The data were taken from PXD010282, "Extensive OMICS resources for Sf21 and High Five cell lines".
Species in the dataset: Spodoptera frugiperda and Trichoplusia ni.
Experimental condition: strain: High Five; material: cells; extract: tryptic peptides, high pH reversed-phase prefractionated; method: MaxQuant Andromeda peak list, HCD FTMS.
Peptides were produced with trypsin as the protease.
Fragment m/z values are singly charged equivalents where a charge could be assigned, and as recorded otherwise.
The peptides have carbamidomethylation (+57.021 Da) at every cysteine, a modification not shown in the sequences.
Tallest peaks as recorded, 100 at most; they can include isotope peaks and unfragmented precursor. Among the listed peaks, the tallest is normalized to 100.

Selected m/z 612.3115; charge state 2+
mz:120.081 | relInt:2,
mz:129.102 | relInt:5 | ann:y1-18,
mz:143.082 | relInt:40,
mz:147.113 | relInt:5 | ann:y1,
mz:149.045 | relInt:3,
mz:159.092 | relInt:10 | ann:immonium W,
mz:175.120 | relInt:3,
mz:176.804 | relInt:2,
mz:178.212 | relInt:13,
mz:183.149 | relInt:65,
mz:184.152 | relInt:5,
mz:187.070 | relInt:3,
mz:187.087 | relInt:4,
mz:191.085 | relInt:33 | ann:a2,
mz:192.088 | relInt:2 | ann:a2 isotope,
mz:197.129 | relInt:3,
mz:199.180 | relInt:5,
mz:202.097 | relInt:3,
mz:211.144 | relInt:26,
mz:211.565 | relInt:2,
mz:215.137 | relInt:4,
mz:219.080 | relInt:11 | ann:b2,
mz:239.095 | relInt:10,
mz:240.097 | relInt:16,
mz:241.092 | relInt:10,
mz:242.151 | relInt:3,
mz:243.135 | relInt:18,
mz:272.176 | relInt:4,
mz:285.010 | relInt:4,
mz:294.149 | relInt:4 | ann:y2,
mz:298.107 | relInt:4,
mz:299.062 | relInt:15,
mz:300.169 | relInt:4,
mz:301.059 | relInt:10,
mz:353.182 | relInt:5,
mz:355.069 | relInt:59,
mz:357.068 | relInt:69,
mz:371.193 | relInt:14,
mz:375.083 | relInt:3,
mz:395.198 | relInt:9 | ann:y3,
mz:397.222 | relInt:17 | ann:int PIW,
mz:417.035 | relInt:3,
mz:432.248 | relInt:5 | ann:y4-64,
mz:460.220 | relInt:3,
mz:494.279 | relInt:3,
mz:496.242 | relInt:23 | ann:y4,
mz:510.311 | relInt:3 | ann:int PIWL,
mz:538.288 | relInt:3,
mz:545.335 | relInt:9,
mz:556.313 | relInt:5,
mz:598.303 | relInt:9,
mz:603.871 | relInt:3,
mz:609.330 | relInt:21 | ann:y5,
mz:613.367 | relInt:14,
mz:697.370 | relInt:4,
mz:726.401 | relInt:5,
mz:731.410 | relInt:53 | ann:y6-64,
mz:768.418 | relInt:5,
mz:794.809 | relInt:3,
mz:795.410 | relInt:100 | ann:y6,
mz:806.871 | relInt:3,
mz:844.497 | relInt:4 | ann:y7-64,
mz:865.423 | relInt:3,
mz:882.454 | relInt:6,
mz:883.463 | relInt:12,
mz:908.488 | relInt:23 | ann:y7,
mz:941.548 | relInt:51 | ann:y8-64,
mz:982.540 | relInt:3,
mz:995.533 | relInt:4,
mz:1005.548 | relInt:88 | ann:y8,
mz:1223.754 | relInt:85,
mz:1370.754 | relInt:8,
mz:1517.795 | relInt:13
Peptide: SMPIWLTTM(ox)K (prob. 99%)
Modified residues: oxidation on M9
Chemical formula: C55H90N12O15S2
Theoretical neutral mass: 1222.6090 Da
Share of listed intensity explained: 42%
Bonds covered: 8 of 9
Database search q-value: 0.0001
Protein: Fatty-acid amide hydrolase 2-B (LOC113492604, A0A7E5VCC2)
Position in protein: 359-368
Taxon: Trichoplusia ni
Observed mass: 1222.608 Da